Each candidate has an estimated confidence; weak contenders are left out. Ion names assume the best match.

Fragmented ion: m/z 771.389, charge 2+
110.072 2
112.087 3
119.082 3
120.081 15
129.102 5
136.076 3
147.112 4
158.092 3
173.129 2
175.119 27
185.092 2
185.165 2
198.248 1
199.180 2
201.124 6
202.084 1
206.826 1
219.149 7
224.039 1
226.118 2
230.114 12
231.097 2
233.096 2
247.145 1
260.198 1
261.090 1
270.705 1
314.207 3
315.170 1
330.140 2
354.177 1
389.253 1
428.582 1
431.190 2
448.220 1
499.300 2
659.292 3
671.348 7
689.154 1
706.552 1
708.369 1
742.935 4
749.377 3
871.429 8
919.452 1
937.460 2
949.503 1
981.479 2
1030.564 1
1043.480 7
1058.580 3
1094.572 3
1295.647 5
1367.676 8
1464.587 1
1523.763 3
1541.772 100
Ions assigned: 1541.772 -> prec, 175.119 -> y1, 120.081 -> immonium F, 230.114 -> b2, 871.429 -> y7, 671.348 -> b6, 1043.480 -> y9, 1295.647 -> y11-NH3, 136.076 -> immonium Y, 158.092 -> y1-NH3, 112.087 -> immonium R-NH3, 1094.572 -> b9, 499.300 -> b4, 981.479 -> b8, 431.190 -> y4-NH3, 330.140 -> y3-NH3, 708.369 -> y6, 448.220 -> y4
What it could be:
* TQIRGDYFLTGDR: 99%
PTMs: none
Formula: C67H104N20O22
Theoretical neutral mass: 1540.7634 Da
Intensity explained: 69%
From protein: Uncharacterized acyl--CoA ligase YtcI (ytcI, C0SPB0)
Observed mass: 1540.763 Da

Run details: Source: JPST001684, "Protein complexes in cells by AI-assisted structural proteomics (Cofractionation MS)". organism=Bacillus subtilis subsp. subtilis str. 168. Experimental condition: strain: 168. For digestion, trypsin was used. Instrument | Q Exactive.